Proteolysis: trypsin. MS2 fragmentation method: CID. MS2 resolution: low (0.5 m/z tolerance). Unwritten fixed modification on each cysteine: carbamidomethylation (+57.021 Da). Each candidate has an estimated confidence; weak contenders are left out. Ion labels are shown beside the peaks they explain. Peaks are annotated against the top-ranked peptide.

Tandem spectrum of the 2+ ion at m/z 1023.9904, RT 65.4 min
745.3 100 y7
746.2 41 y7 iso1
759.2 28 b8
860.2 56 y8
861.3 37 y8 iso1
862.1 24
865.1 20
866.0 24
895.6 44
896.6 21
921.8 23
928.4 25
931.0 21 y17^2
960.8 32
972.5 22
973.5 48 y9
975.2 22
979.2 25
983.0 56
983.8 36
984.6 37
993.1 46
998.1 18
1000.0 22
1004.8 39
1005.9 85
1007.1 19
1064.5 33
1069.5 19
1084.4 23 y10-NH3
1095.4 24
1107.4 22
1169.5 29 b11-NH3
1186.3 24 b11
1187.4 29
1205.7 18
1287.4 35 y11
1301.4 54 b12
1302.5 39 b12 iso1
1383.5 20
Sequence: GQLGSSNDWQLDPTELASK isolated at M+1
Posterior probability: 80%
Precursor neutral mass: 2045.966 Da (M+1 peak)